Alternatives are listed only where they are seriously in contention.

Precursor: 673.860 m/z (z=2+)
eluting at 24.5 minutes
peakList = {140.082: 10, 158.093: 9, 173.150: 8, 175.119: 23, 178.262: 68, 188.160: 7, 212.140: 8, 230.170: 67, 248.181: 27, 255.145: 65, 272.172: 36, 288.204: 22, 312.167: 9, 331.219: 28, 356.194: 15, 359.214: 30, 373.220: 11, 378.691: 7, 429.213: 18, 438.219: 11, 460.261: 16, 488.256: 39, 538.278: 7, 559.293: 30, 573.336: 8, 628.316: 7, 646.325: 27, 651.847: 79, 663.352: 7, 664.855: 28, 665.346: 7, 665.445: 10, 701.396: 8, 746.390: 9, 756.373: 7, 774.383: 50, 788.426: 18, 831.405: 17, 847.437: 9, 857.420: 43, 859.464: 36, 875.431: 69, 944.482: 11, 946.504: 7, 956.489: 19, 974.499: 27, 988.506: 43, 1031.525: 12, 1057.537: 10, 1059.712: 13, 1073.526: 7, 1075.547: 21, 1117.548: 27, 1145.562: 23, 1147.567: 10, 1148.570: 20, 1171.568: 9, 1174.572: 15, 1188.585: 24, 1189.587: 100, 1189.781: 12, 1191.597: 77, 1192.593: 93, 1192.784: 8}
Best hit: (tmt)-EEASQTVTPR - 0.99
Modifications: a TMT 6/10/11-plex tag on the N-terminus
Chemical formula: C53[13C]4H96N15[15N]O21
Calculated monoisotopic mass: 1345.7040 Da
Intensity explained: 51%
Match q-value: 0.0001
Observed mass: 1345.705 Da
Order taken from the database: none
What each peak is: 875.431 = b6, 230.170 = intact tag, 255.145 = y2-NH3, 774.383 = b5, 988.506 = y9, 857.420 = b6-H2O, 488.256 = b2, 272.172 = y2, 859.464 = y8, 559.293 = b3, 359.214 = b1, 664.855 = parent-H2O++, 331.219 = a1, 646.325 = b4, 974.499 = b7, 175.119 = y1, 1075.547 = b8, 956.489 = b7-H2O, 788.426 = y7, 460.261 = a2, 356.194 = y3-NH3, 373.220 = y3, 1057.537 = b8-H2O, 746.390 = a5, 158.093 = y1-NH3, 847.437 = a6, 701.396 = y6, 573.336 = y5, 628.316 = b4-H2O, 946.504 = a7, 665.346 = parent-NH3++, 756.373 = b5-H2O

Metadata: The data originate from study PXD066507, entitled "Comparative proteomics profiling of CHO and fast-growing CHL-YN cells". Biological source: Cricetulus griseus. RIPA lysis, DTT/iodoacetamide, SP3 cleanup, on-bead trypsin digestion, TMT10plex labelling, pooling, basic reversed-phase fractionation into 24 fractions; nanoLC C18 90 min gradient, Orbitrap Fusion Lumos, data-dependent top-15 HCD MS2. Proteins were proteolysed with trypsin. Instrument: Orbitrap Fusion Lumos, HCD.